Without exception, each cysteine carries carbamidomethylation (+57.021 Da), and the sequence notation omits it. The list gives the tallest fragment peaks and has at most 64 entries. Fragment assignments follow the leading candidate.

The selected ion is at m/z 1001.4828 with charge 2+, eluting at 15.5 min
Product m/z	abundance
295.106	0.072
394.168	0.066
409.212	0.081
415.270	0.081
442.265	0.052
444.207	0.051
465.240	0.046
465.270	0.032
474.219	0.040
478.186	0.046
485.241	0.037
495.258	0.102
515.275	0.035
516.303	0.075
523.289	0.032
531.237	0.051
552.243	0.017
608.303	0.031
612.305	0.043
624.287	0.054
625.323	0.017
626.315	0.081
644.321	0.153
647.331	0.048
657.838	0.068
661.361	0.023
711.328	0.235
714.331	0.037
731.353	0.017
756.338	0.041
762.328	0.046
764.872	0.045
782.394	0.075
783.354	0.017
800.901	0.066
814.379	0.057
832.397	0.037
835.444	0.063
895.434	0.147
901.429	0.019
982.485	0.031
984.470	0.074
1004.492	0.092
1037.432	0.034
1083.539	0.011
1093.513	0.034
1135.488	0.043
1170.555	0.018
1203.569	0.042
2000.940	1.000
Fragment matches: 495.258 (y_4), 624.287 (y_5 +E), 711.328 (y_6 +S), 895.434 (y_8 +IA), 982.485 (y_9 +S), 1083.539 (y_10 +T), 1170.555 (y_11 +S), 764.872 (y_15++), 901.429 (y_18++ +SDA), 474.219 (b_5), 531.237 (b_6 +G), 644.321 (b_7 +L), 731.353 (b_8 +S), 832.397 (b_9 +T), 626.315 (b_7-H2O), 814.379 (b_9-H2O)
Leading candidate: TVSDAGLSTSTSIASENFSK
Certainty: 99%
PTMs: none; Molecular formula: C83H136N22O35; Precursor error: -1.4 ppm; Matched intensity: 30%; Backbone bonds with an ion: 12 of 19; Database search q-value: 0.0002; Species: Akkermansia muciniphila; Termini: one end was not made by the enzyme

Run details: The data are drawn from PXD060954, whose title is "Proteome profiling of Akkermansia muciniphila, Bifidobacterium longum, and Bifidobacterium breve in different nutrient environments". The material is from Akkermansia muciniphila ATCC BAA-835. The proteins had been digested by trypsin. Acquired on timsTOF Pro.